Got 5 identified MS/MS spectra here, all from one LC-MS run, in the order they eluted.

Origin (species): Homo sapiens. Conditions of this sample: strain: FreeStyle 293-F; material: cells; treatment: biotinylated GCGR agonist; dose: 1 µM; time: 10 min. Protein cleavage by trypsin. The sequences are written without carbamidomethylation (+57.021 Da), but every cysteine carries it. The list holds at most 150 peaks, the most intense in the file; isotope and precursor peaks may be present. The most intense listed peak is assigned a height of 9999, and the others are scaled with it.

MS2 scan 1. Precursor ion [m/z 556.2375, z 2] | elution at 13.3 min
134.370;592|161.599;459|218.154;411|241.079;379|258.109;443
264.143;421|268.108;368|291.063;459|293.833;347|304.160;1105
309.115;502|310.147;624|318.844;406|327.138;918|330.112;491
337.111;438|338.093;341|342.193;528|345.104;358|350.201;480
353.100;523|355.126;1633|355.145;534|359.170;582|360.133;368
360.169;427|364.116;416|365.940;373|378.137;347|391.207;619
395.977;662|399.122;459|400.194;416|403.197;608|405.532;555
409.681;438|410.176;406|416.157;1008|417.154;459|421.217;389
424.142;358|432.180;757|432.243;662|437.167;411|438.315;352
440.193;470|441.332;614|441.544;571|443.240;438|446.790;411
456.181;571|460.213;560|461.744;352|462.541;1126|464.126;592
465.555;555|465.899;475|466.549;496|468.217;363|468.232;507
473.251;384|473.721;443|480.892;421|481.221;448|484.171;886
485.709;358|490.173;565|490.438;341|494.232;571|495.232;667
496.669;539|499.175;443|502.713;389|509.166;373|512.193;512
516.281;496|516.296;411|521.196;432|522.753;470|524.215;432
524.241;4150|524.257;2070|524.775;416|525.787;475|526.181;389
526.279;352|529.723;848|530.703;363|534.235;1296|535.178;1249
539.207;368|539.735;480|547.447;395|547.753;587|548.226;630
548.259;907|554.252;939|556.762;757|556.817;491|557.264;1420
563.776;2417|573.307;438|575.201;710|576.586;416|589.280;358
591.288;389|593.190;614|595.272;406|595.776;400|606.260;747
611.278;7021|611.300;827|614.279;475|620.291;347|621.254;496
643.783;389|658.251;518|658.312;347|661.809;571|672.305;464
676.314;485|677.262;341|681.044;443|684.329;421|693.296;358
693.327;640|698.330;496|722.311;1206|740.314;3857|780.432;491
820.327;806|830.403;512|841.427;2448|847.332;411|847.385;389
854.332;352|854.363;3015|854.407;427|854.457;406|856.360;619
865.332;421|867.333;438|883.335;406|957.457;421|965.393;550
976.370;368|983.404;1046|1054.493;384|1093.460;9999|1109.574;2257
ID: QENESGYER (prob. 0.99)
Modifications: none; Precursor mass error: +2.4 ppm
Explained peaks: 241.079 -> b2-NH3, 258.109 -> b2, 304.160 -> y2, 355.126 -> b3-NH3, 437.167 -> int. ESGY, 484.171 -> b4-NH3, 524.241 -> y4, 611.278 -> y5, 722.311 -> y6-H2O, 740.314 -> y6, 854.363 -> y7, 965.393 -> y8-H2O, 983.404 -> y8

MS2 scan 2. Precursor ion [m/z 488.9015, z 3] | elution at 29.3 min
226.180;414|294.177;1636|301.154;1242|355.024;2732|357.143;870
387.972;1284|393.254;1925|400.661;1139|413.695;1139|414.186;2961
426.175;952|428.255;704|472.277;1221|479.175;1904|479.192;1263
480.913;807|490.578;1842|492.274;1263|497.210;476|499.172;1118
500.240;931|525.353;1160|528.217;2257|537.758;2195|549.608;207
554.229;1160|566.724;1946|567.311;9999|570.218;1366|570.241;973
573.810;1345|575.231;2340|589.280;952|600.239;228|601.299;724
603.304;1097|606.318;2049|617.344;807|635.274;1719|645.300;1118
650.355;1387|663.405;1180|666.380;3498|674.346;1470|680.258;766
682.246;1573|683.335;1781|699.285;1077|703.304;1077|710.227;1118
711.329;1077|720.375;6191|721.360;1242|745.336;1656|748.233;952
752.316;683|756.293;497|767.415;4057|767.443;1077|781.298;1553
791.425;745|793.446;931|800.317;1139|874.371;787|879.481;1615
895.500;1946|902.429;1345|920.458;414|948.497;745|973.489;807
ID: NSHCAQTVSSVFK (prob. 0.99)
Modifications: only the fixed ones; Precursor mass error: -0.0 ppm
Explained peaks: 294.177 -> y2, 301.154 -> int. AQT, 393.254 -> y3, 499.172 -> b4, 528.217 -> b10-NH3^2, 567.311 -> y5, 570.218 -> b5, 666.380 -> y6, 680.258 -> b6-H2O, 767.443 -> y7, 781.298 -> b7-H2O, 895.500 -> y8, 948.497 -> y9-H2O

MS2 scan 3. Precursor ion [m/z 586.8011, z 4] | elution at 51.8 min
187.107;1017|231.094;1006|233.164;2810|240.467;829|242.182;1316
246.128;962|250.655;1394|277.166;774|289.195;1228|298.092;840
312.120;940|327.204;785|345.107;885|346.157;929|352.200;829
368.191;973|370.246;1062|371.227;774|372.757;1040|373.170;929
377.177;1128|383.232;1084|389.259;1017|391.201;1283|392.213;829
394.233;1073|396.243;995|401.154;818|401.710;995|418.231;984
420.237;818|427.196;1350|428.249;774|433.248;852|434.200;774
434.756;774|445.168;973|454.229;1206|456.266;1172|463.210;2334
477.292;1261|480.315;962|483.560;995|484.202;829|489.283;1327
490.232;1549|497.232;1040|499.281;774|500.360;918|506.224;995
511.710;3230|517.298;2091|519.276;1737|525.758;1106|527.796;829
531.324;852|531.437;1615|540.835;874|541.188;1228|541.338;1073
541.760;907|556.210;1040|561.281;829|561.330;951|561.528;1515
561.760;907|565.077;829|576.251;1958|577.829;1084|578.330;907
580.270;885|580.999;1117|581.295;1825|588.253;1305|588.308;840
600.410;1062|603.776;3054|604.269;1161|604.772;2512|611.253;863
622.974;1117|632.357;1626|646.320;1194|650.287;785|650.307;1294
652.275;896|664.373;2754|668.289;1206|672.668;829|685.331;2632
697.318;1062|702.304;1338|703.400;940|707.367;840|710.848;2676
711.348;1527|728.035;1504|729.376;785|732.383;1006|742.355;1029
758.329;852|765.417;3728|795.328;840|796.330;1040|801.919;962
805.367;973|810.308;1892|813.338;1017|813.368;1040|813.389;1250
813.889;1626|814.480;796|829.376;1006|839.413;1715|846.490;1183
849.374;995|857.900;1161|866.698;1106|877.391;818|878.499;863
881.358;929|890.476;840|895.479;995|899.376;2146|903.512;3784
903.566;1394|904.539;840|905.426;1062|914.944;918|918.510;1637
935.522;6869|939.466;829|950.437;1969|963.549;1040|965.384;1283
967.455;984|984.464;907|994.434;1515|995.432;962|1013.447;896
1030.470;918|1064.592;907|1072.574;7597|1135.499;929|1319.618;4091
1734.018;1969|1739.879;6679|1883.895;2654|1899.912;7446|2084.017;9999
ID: FIALCHENSSLHGITFEQIK (prob. 0.90)
Modifications: only the fixed ones; Precursor mass error: +3.0 ppm
Explained peaks: 233.164 -> a2, 370.246 -> y3-H2O, 371.227 -> y3-NH3, 499.281 -> y4-H2O, 506.224 -> int. TFEQ, 517.298 -> y4, 527.796 -> y9-H2O^2, 580.270 -> b10^2, 664.373 -> y5, 765.417 -> y6, 801.919 -> y14^2, 878.499 -> y7, 905.426 -> b16-H2O^2, 918.510 -> y8-NH3, 935.522 -> y8, 950.437 -> y16^2, 967.455 -> b8-H2O, 1072.574 -> y9, 1739.879 -> y15, 1899.912 -> y16, 2084.017 -> y18

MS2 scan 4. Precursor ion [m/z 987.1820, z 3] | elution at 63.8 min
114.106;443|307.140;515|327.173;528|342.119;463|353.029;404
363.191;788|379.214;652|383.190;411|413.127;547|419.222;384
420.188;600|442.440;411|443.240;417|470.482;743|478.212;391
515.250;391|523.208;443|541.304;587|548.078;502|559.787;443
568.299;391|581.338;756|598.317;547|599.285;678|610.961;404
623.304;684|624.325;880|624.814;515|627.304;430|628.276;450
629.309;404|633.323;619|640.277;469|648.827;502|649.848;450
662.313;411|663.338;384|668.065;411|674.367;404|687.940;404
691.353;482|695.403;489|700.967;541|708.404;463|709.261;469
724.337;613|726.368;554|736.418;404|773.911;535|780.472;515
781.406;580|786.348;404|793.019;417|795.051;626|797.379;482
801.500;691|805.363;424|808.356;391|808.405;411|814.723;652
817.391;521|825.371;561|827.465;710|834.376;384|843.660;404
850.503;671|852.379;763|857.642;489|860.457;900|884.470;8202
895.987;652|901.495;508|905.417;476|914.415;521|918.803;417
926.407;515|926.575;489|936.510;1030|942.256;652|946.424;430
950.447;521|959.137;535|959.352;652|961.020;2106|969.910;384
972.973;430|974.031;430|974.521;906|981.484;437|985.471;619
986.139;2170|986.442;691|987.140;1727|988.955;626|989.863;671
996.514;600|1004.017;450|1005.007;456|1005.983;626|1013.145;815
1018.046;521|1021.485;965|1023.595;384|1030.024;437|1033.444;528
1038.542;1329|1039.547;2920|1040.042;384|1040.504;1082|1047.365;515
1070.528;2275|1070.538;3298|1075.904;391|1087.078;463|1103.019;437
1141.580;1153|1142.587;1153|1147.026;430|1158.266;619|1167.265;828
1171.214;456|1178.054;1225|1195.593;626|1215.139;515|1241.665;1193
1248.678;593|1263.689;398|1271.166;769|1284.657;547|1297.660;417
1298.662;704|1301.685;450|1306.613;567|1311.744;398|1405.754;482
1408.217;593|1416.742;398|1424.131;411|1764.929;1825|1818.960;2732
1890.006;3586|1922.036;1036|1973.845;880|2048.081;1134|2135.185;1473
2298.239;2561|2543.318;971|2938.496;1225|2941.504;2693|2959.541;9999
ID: GFTINEYTIRPLGVTGVAGEPLPVDSEK (prob. 0.99)
Modifications: none; Precursor mass error: -3.3 ppm
Explained peaks: 363.191 -> y3, 419.222 -> b4, 478.212 -> y4, 598.317 -> b10^2, 662.313 -> b6, 691.353 -> y14-NH3^2, 797.379 -> a7, 808.356 -> b7-NH3, 825.371 -> b7, 860.457 -> b16^2, 884.470 -> y8, 901.495 -> b17-NH3^2, 926.407 -> b8, 936.510 -> b18-H2O^2, 961.020 -> y19^2, 974.031 -> b19^2, 1021.485 -> b9-H2O, 1030.024 -> b20-NH3^2, 1038.542 -> b20^2, 1070.538 -> y10, 1087.078 -> b21^2, 1141.580 -> y11, 1142.587 -> y11+i, 1195.593 -> b10, 1241.665 -> b24^2, 1271.166 -> y24^2, 1297.660 -> y13, 1405.754 -> b12, 1764.929 -> y18, 1818.960 -> b17, 1890.006 -> b18, 2135.185 -> y21, 2298.239 -> y22, 2959.541 -> precursor

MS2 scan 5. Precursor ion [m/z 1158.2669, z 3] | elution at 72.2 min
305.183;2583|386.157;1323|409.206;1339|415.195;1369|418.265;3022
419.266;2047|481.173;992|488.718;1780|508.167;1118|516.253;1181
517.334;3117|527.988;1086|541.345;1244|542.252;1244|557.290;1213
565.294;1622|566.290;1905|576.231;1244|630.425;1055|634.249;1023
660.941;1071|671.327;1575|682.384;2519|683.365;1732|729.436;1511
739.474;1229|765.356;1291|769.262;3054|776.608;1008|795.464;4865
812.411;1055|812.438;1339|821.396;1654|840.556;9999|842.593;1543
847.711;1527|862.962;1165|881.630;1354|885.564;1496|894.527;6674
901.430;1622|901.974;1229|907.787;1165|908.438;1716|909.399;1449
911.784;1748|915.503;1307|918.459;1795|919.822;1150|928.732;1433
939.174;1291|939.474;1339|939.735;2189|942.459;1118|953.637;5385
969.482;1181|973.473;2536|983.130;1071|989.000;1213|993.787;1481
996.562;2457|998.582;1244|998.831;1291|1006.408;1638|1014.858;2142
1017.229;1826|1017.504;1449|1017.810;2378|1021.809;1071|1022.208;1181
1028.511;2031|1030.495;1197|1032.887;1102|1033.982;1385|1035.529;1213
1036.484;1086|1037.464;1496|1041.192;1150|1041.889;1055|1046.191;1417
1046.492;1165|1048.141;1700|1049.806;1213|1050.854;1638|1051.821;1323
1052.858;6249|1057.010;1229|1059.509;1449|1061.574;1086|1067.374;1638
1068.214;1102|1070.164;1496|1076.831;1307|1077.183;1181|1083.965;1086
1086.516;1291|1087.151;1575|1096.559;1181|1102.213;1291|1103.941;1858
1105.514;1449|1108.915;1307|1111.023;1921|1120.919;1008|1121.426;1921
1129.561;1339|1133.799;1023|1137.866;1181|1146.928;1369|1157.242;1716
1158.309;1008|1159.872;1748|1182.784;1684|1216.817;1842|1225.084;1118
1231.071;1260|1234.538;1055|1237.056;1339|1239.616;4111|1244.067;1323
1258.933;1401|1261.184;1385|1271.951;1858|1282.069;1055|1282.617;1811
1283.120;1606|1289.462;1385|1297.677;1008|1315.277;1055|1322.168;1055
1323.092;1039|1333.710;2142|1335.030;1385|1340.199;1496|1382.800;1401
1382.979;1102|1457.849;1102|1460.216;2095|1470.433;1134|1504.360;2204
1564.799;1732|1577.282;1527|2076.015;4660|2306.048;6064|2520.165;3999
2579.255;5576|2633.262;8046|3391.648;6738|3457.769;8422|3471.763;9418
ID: DLVPTGVLVTNGDYDQEQFADNQIPLLVIGTK (prob. 0.90)
Modifications: none; Precursor mass error: +0.4 ppm
Explained peaks: 305.183 -> y3, 418.265 -> y4, 517.334 -> y5, 541.345 -> y10^2, 565.294 -> b6-H2O, 630.425 -> y6, 682.384 -> b7, 795.464 -> b8, 840.556 -> y8, 894.527 -> b9, 953.637 -> y9, 1096.559 -> y19^2, 1239.616 -> y22^2, 1564.799 -> y29-NH3^2, 2520.165 -> b23, 2579.255 -> y23, 2633.262 -> b24